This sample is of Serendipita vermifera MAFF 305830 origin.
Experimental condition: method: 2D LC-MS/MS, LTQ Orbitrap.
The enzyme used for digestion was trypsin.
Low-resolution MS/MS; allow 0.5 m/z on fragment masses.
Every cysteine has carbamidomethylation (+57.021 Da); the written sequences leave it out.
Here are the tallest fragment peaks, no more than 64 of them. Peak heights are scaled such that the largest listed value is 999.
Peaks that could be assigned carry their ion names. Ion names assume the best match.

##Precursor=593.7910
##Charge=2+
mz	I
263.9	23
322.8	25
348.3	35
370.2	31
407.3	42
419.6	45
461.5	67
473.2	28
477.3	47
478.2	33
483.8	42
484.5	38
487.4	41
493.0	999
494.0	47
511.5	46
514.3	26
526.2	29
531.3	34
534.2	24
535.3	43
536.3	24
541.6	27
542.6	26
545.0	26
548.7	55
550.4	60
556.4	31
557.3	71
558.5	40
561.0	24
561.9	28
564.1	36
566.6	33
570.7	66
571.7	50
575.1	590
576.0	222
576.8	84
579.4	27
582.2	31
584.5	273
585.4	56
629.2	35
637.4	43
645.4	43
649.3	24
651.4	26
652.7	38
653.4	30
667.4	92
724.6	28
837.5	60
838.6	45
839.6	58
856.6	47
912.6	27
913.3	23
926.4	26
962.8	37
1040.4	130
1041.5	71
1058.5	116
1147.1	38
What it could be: no reliable match
Precursor neutral mass: 1185.567 Da